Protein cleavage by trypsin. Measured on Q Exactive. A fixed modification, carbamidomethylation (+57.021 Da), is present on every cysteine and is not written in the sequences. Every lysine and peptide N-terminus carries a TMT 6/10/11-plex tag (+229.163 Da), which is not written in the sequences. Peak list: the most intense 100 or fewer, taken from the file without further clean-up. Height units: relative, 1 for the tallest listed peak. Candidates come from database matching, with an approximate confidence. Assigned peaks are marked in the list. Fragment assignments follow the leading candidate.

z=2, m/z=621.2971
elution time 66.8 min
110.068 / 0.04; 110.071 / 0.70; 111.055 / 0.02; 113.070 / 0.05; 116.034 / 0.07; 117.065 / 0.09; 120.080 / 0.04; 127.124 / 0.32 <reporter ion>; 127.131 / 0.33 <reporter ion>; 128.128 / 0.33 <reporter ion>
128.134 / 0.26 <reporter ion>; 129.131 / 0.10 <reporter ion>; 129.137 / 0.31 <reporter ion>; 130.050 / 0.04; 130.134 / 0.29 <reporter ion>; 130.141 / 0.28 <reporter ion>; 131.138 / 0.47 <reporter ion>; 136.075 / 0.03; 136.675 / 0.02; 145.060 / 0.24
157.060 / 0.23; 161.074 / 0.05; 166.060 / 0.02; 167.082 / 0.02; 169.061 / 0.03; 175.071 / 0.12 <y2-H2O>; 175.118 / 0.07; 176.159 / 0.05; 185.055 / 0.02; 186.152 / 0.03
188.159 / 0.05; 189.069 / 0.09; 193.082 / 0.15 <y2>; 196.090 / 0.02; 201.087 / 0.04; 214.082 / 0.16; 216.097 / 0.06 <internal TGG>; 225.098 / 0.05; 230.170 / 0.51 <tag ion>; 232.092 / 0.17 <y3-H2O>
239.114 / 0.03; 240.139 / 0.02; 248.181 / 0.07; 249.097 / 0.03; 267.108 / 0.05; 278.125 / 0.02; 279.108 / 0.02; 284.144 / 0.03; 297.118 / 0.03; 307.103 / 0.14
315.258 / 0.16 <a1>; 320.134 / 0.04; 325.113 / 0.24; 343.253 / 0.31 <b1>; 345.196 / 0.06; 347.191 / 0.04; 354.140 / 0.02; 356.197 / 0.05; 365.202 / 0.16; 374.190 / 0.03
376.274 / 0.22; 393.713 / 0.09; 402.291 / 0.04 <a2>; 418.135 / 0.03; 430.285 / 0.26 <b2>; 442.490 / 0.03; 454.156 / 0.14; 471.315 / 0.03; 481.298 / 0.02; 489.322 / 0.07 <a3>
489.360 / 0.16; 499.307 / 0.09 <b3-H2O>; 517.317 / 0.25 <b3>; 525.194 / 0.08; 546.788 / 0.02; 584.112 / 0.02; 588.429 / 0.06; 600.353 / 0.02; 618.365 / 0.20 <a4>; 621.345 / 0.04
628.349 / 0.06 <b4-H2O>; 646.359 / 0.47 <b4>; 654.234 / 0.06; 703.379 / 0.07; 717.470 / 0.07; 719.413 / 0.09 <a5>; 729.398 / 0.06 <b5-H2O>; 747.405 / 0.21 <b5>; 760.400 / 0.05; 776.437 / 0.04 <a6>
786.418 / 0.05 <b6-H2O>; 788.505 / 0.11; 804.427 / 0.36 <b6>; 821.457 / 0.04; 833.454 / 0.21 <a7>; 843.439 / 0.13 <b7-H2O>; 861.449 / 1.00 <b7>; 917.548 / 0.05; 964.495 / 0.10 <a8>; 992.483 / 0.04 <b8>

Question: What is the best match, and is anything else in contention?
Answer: LSSETGGMGSS, secure

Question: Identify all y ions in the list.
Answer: y2.

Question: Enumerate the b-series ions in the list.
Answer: b1, b2, b3, b4, b5, b6, b7 and b8.